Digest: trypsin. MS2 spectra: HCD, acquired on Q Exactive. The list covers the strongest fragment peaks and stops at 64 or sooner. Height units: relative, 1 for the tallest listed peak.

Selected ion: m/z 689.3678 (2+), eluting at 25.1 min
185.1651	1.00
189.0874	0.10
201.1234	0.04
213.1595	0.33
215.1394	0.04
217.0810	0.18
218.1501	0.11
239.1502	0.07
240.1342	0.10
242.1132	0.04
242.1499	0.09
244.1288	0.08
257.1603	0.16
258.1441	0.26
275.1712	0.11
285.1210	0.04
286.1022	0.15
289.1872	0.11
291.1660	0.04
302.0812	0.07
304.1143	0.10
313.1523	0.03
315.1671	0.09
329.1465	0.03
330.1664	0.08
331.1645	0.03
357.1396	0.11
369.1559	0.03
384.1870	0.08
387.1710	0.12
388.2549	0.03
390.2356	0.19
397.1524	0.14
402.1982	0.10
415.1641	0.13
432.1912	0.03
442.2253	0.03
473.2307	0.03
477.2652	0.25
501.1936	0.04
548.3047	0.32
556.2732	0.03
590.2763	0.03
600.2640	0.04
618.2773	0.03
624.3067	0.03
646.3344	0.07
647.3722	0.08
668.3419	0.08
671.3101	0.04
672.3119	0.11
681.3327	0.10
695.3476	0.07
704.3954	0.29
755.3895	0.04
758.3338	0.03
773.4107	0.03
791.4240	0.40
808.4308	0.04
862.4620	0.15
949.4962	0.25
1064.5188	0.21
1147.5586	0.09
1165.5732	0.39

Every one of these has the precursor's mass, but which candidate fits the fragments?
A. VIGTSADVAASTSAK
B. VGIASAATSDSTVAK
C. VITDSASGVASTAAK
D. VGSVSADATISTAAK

Candidate C. The number of matched b and y ions is 3 for A, 1 for B, 13 for C and 5 for D.

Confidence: 0.99
Marked peaks: a2 at 185.1651 | int ST at 189.0874 | y2-17 at 201.1234 | b2 at 213.1595 | int IT at 215.1394 | int TD at 217.0810 | y2 at 218.1501 | int VAS-18 at 240.1342 | int SGV at 244.1288 | int VAS at 258.1441 | int TDS-18 at 286.1022 | y3 at 289.1872 | int TDS at 304.1143 | int ASGV at 315.1671 | int ITD at 330.1664 | y4 at 390.2356 | y5 at 477.2652 | y6 at 548.3047 | y7 at 647.3722 | y8 at 704.3954 | y9-18 at 773.4107 | y9 at 791.4240 | y10 at 862.4620 | y11 at 949.4962 | y12 at 1064.5188 | y13-18 at 1147.5586 | y13 at 1165.5732